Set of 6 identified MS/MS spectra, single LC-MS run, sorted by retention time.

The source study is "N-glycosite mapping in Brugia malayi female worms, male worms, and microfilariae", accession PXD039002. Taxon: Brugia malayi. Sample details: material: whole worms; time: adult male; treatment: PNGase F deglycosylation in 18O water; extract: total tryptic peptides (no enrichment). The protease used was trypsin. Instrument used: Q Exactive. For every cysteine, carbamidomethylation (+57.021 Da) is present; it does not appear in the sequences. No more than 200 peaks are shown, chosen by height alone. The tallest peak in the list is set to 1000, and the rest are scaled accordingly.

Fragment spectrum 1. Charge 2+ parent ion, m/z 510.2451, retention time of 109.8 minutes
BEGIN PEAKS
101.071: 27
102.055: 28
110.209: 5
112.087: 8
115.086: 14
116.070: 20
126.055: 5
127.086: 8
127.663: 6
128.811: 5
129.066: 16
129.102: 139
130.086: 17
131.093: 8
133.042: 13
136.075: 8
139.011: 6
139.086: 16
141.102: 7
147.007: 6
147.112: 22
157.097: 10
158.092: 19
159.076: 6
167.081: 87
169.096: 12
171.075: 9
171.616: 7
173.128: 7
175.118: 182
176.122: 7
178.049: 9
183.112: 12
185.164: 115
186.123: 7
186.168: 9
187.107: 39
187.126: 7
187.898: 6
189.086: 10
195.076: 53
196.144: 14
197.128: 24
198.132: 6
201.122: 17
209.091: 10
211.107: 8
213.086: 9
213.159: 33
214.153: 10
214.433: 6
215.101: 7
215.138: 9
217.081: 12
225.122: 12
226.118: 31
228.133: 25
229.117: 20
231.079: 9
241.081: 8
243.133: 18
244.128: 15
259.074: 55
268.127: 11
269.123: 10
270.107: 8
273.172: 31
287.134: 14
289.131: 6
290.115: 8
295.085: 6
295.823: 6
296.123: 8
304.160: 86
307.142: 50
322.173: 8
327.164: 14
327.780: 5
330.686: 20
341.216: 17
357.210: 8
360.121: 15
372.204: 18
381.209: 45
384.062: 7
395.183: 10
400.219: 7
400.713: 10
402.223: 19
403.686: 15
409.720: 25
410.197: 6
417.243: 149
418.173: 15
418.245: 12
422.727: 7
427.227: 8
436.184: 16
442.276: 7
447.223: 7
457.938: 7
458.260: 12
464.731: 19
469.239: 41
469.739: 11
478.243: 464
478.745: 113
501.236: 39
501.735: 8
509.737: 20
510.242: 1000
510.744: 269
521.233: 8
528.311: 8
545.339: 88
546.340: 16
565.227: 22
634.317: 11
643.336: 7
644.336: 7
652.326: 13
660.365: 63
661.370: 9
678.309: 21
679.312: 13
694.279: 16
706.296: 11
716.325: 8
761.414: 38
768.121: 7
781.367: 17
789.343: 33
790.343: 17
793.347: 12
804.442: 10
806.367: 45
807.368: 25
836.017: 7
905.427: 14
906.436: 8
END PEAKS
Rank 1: [Gln->pyro-Glu]-QM[Oxidation]TDKLER
Posterior probability: 0.99
Cleavages seen: 6 of 7
Peak assignments:
ion	m/z
prec^2	510.24
prec-CH4SO^2	478.24
prec^2 13C	510.74
y1	175.12
y3	417.24
prec-CH4SO^2 13C	478.75
y4	545.34
y2	304.16
y5	660.37
b2	259.07
b2-CH4SO	195.08
y6^2	381.21
prec-H2O^2	501.24
y6	761.41
y4^2	273.17
E immonium	102.06
Q immonium	101.07
y5^2	330.69
y1-NH3	158.09
y6-H2O^2	372.20
b7-CH4SO	781.37
y4 13C	546.34
b3	360.12
y2-NH3	287.13
b6-CH4SO	652.33
y3 13C	418.25
int TDKL	458.26
a2	231.08
y5 13C	661.37
prec-H2O^2 13C	501.74
b6	716.33
R-NH3 immonium	112.09
int DKL	357.21
y4-NH3	528.31
b3-CH4SO	296.12
y5-NH3^2	322.17
y5-NH3	643.34
y1 13C	176.12
y3-NH3	400.22
Likely co-fragmented peptide: IVQLEECK (2+), giving y1 147.11, b2 213.16, y2 307.14, b3 341.22, y3 436.18, y4 565.23, y5 678.31, y6 806.37

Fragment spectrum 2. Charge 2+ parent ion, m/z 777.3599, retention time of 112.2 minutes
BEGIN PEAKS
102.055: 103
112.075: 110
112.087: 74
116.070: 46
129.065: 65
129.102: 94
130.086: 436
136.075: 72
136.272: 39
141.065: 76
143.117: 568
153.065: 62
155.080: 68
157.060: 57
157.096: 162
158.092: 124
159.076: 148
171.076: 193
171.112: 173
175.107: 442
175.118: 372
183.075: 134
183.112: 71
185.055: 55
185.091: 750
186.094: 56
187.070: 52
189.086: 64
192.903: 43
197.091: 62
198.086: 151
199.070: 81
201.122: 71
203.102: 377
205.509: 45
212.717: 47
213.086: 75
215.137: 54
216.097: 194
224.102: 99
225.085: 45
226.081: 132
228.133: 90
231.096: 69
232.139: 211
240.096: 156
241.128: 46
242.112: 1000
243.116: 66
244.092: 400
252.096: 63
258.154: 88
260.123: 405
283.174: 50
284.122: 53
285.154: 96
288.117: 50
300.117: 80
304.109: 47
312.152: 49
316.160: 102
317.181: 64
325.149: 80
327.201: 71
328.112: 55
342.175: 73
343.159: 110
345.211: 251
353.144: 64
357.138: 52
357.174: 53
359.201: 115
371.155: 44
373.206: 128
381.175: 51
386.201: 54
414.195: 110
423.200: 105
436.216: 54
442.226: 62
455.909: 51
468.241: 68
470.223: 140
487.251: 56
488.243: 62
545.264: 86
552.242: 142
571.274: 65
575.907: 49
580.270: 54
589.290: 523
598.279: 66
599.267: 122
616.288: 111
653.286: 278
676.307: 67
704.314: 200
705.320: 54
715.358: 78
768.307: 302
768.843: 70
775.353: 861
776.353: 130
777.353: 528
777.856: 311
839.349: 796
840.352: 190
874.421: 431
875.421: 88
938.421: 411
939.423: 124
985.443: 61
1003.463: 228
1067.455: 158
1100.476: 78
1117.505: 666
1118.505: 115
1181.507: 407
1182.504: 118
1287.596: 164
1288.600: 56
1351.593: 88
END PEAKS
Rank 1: TTGINEVADTETM[Oxidation]R
Posterior probability: 0.99
Cleavages seen: 11 of 13
Peak assignments:
ion	m/z
b3-H2O	242.11
y7-CH4SO	775.35
y7	839.35
b2-H2O	185.09
y10-CH4SO	1117.51
int GI-CO	143.12
prec^2	777.35
y5-CH4SO	589.29
a2	175.11
y8-CH4SO	874.42
y8	938.42
y10	1181.51
b3	260.12
int NE	244.09
b2	203.10
y1	175.12
prec^2 13C	777.86
y6	768.31
y5	653.29
a4	345.21
y9-CH4SO	1003.46
y6-CH4SO	704.31
int NE-CO	216.10
y7 13C	840.35
int GI	171.11
y9	1067.46
int TG	159.08
y4	552.24
b5-NH3	470.22
int NE-H2O	226.08
y7-CH4SO 13C	776.35
b4	373.21
y1-NH3	158.09
y8 13C	939.42
b6-NH3	599.27
y10 13C	1182.50
y3-CH4SO	359.20
y10-CH4SO 13C	1118.51
b6	616.29
int GINE	414.20
int NEV	343.16
y3	423.20
E immonium	102.06
int GIN	285.15
int IN	228.13
y8-CH4SO 13C	875.42
y12	1351.59
y2-CH4SO	258.15
int NEV-H2O	325.15
b7	715.36
int TG-H2O	141.07
int TE-H2O	213.09
R-NH3 immonium	112.09
prec-NH3^2	768.84
int TE	231.10
y12^2	676.31
b3-H2O 13C	243.12
b6-H2O	598.28
y4-CH4SO	488.24
b10-NH3	985.44
b5	487.25
b2-H2O 13C	186.09
y6-CH4SO 13C	705.32
int TGIN	386.20
int INE	357.17
int AD	187.07
int ADT	288.12

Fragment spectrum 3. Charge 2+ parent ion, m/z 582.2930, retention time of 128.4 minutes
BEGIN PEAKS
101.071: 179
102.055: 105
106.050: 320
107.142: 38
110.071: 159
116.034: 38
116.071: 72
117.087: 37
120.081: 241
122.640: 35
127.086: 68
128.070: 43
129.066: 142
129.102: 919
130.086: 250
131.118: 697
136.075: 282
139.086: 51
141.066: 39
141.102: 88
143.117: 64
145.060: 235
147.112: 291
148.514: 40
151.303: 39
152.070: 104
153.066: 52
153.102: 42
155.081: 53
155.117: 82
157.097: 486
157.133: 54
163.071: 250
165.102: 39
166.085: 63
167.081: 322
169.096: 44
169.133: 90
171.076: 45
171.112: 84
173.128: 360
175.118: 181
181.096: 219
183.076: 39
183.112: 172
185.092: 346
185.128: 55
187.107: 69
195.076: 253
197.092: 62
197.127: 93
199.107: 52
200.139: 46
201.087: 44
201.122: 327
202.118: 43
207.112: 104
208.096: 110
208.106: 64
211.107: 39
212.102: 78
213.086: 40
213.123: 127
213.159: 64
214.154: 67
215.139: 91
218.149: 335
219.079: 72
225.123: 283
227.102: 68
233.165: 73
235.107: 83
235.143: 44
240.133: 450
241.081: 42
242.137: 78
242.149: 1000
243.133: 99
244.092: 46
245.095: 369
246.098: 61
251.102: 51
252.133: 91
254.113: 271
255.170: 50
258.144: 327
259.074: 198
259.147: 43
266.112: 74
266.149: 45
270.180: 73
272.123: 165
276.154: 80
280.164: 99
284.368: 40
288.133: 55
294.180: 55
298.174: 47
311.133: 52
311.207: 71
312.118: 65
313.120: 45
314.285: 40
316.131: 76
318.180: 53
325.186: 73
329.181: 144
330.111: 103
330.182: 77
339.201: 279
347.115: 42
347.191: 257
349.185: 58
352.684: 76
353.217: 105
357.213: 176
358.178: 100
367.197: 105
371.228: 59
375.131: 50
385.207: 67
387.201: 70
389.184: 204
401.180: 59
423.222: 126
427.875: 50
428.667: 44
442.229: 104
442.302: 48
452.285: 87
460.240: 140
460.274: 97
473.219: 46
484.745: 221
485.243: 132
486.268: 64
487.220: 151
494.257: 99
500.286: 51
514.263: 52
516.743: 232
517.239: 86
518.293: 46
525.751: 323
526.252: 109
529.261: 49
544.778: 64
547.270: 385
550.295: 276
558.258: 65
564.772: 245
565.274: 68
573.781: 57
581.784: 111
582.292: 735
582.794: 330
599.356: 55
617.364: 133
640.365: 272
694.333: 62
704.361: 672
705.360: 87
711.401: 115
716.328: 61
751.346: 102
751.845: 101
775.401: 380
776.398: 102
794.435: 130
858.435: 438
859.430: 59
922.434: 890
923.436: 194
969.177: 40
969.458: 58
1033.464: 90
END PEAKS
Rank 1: IQM[Oxidation]APM[Oxidation]IEAK
Posterior probability: 0.99
Cleavages seen: 8 of 9
Peak assignments:
ion	m/z
b2	242.15
y1-H2O	129.10
y8	922.43
prec^2	582.29
y6	704.36
y8-CH4SO	858.44
y7	775.40
y2	218.15
prec^2 13C	582.79
y2-NH3	201.12
y9^2	525.75
y1	147.11
b2-NH3	225.12
prec-CH4SO^2	550.30
y6-CH4SO	640.37
y3	347.19
y1-NH3	130.09
y9-H2O^2	516.74
b3	389.18
y8 13C	923.44
Q immonium	101.07
int PM[Oxidation]IE	487.22
y3-H2O	329.18
y7-CH4SO	711.40
y9^2 13C	526.25
E immonium	102.06
y7 13C	776.40
int PM[Oxidation]I	358.18
y4	460.27
y9-NH3	1033.46
y6 13C	705.36
int M[Oxidation]AP	316.13
y6^2	352.68
b3-CH4SO	325.19
a2	214.15
int PM[Oxidation]IEA	558.26
prec-NH3^2	573.78
y2-H2O	200.14
Likely co-fragmented peptide: GVTVLFSPSIGS (2+), giving y1 106.05, b2 157.10, y2 163.07, b3 258.14, y3 276.15, b4 357.21, y5 460.24, y6 547.27, b6 617.36, y7 694.33

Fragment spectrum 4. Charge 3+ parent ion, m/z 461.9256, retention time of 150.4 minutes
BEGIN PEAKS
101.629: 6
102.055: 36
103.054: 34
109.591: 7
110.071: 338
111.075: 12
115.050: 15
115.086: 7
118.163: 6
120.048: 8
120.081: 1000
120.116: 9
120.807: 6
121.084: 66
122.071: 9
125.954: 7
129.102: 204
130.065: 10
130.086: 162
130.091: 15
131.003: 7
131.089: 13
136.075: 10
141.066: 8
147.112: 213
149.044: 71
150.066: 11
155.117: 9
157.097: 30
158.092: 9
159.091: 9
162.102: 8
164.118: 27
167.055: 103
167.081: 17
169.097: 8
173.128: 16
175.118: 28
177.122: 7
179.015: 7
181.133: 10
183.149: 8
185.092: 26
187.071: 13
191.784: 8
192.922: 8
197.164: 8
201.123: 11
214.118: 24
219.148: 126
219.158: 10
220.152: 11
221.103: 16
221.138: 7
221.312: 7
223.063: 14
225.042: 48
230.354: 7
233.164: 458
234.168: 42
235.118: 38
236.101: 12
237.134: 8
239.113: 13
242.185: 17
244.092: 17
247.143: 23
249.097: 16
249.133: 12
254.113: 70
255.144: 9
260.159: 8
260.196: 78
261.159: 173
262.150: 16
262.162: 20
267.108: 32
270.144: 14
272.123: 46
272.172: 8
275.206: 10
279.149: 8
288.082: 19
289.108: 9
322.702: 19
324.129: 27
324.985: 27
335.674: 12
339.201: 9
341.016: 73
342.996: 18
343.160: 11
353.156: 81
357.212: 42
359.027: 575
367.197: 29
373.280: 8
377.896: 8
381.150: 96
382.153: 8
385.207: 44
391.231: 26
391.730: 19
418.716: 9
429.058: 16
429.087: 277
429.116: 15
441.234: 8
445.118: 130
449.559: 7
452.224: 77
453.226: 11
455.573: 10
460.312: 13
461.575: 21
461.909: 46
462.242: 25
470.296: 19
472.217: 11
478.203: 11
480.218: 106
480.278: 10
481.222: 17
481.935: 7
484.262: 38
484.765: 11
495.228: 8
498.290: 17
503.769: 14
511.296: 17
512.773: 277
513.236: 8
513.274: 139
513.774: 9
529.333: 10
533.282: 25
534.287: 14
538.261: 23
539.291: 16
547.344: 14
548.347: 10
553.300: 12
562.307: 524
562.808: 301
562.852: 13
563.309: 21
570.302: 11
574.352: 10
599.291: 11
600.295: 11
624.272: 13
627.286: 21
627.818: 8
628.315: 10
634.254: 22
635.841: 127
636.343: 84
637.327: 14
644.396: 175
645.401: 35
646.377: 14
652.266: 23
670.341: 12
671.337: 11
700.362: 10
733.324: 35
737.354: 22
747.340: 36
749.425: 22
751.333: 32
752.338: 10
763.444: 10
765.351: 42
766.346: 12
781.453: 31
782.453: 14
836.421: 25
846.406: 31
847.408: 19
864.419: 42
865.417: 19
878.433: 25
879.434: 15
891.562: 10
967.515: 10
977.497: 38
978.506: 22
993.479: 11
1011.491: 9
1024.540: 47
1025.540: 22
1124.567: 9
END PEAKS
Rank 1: LFVGGEHPSSILK
Posterior probability: 0.99
Cleavages seen: 11 of 12
Peak assignments:
ion	m/z
F immonium	120.08
y11^2	562.31
a2	233.16
H immonium	110.07
y11^2 13C	562.81
y10^2	512.77
y1	147.11
y1-H2O	129.10
y6	644.40
b2	261.16
y1-NH3	130.09
y10^2 13C	513.27
y12^2	635.84
int FV-CO	219.15
int GGEH	381.15
y12^2 13C	636.34
y2	260.20
int PSS-H2O	254.11
F immonium 13C	121.08
y10	1024.54
int PSS	272.12
int PSSI	385.21
a2 13C	234.17
int HP	235.12
y9^2	484.26
E immonium	102.06
y6 13C	645.40
int EH	267.11
y7	781.45
int VG	157.10
int GEH	324.13
int PS	185.09
y7^2	391.23
int VGG	214.12
int FV	247.14
y10 13C	1025.54
y11^2 13C2	563.31
b2 13C	262.16
y7^2 13C	391.73
y6^2	322.70
int GGE	244.09
y2-H2O	242.19
int PS-H2O	167.08
int PSSIL	498.29
int EH-H2O	249.10
int SI-CO	173.13
int GG	115.05
y5	547.34
y10-H2O^2	503.77
y7 13C	782.45
int EH-CO	239.11
y4	460.31
int GE	187.07
y1-NH3 13C	131.09
H immonium 13C	111.08
y11-H2O^2	553.30
y9^2 13C	484.77
int FV-CO 13C	220.15
b10-H2O	993.48
int VGGE	343.16
int SI	201.12
y7-H2O	763.44
y5-H2O	529.33
y5 13C	548.35
y9	967.52
y10^2 13C2	513.77
b10	1011.49
b11	1124.57
y3	373.28
int GGEH 13C	382.15

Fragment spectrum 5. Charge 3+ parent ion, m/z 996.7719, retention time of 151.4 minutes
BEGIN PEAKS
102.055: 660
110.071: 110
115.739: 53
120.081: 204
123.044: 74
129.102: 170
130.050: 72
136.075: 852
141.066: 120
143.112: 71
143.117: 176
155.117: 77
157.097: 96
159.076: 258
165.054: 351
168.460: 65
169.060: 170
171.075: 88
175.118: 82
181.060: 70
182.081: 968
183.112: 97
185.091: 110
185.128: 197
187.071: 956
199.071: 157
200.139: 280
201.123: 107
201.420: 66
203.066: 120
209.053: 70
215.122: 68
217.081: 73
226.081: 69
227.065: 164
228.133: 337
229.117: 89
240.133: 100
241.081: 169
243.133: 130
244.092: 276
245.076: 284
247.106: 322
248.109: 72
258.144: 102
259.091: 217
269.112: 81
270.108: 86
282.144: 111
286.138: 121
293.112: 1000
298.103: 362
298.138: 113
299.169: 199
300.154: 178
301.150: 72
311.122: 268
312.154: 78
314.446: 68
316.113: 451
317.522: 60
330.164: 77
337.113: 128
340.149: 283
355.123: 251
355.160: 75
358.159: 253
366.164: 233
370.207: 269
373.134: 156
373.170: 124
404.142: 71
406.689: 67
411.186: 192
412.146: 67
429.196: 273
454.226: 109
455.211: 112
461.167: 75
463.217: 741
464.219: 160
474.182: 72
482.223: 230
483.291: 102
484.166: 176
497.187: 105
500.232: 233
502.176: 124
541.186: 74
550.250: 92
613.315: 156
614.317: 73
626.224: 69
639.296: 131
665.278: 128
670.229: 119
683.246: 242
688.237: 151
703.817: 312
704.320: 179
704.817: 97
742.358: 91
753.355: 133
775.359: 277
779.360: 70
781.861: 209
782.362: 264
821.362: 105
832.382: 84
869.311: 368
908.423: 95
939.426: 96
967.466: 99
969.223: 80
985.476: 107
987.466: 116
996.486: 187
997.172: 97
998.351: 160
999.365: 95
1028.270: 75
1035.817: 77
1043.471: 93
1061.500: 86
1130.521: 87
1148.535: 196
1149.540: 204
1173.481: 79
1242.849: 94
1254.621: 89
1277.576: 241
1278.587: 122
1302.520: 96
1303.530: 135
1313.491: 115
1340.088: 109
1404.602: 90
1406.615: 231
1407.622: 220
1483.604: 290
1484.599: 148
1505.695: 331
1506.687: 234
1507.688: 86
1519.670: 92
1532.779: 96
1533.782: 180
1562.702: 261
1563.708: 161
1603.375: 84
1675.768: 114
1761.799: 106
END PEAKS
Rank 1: EDLAALEKDYEEVGIDSLEGEGEGEEY
Posterior probability: 0.99
Cleavages seen: 20 of 26
Peak assignments:
ion	m/z
y2-H2O	293.11
y1	182.08
int EG	187.07
Y immonium	136.08
a1	102.06
int EGE	316.11
y8	869.31
int EGE-H2O	298.10
b13	1505.70
b12^2	703.82
y14	1483.60
b2	245.08
b3-H2O	340.15
int GEG	244.09
b4	429.20
y2	311.12
b14^2 13C	782.36
b14	1562.70
int EG-CO	159.08
b3	358.16
y6	683.25
b11	1277.58
b13 13C	1506.69
b5	500.23
b12	1406.62
b5-H2O	482.22
b12 13C	1407.62
int EE	259.09
b14^2	781.86
b10 13C	1149.54
int LA	185.13
b10	1148.54
b4-H2O	411.19
b12^2 13C	704.32
int DLA	300.15
int EG-H2O	169.06
int VG-CO	129.10
int EE-H2O	241.08
b2-H2O	227.07
b14 13C	1563.71
b6	613.32
int EGEG	373.13
y14 13C	1484.60
b13^2	753.36
b11^2	639.30
int LE	243.13
int EKD	373.17
b11 13C	1278.59
int EVG	286.14
int DS	203.07
b18-NH3^2	987.47
y12	1313.49
int SL	201.12
b9	985.48
y4	497.19
int EK	258.14
int EK-H2O	240.13
b9-H2O	967.47
b12^2 13C2	704.82
int SL-H2O	183.11
b17^2	939.43
int VG	157.10
b7	742.36
int DL	229.12
b10-H2O	1130.52
b13 13C2	1507.69
a3	330.16
int EKD-H2O	355.16
b6 13C	614.32
a2	217.08
y5	626.22
int GEG-H2O	226.08

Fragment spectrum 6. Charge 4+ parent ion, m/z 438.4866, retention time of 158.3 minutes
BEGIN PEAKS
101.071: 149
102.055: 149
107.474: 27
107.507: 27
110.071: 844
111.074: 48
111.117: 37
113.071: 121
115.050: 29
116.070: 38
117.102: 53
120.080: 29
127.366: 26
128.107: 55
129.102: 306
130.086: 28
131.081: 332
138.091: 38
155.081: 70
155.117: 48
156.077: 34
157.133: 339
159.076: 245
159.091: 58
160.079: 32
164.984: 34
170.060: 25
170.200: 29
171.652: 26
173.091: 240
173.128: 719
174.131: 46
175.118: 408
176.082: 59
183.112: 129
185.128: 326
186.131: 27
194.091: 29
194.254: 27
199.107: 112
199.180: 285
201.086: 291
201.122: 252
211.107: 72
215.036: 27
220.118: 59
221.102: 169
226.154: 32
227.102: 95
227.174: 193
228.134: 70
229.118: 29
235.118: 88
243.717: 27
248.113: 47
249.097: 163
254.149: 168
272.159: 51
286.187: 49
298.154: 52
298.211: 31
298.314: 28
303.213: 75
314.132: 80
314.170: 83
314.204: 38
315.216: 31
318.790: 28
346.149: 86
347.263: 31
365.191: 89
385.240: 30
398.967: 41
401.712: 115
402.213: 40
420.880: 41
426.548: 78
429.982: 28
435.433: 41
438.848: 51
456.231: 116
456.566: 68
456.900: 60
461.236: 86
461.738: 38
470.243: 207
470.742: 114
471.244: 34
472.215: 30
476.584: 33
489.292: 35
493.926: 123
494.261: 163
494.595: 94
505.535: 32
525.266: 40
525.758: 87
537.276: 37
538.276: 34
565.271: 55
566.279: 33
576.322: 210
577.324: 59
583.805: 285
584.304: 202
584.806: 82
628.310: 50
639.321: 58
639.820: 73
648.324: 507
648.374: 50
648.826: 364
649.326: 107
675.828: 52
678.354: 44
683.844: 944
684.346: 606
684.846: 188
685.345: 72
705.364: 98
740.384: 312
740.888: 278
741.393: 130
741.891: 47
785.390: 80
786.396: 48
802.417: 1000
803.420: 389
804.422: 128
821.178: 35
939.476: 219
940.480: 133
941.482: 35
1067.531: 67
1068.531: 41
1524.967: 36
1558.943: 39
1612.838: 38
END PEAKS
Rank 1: ASILAEVQHPESWKR
Posterior probability: 0.99
Cleavages seen: 13 of 14
Peak assignments:
ion	m/z
y6	802.42
y11^2	683.84
H immonium	110.07
int SI-CO	173.13
y11^2 13C	684.35
y10^2	648.32
y1	175.12
y6 13C	803.42
y10^2 13C	648.83
int LA-CO	157.13
a2	131.08
int LA	185.13
y12^2	740.38
int AE	201.09
int IL-CO	199.18
y9^2	583.81
y12^2 13C	740.89
int SI	201.12
b2	159.08
int AE-CO	173.09
y7	939.48
y4	576.32
y7^2	470.24
y9^2 13C	584.30
int IL	227.17
y11^2 13C2	684.85
b3-H2O	254.15
y12^3 13C	494.26
Q immonium	101.07
E immonium	102.06
y7 13C	940.48
y12^2 13C2	741.39
int SI-H2O	183.11
y6 13C2	804.42
y12^3	493.93
y11^3	456.23
y6^2	401.71
y7^2 13C	470.74
int PE-CO	199.11
y10^2 13C2	649.33
y5	705.36
int PE	227.10
y12^3 13C2	494.60
int VQH	365.19
int HP	235.12
y8-NH3^2	525.76
y7-H2O^2	461.24
int LAE	314.17
y9^2 13C2	584.81
int PES	314.13
y6-NH3	785.39
y2	303.21
y10-H2O^2 13C	639.82
int EV-H2O	211.11
y11^2 13C3	685.35
int VQ	228.13
y11^3 13C	456.57
y8	1067.53
y11^3 13C2	456.90
y4 13C	577.32
W immonium	159.09
y10-H2O^2	639.32
b3	272.16
int PESWK	628.31
y2-NH3	286.19
H immonium 13C	111.07
y6-NH3 13C	786.40
y12^2 13C3	741.89
int SI-CO 13C	174.13
y13^4	398.97
y8 13C	1068.53
int SWK	402.21
y8-H2O^2	525.27
int SIL	314.20
y7-H2O^2 13C	461.74
y3	489.29
y7 13C2	941.48
y7^2 13C2	471.24
b2 13C	160.08
int ILA	298.21
b4	385.24
int EV	229.12
int LA 13C	186.13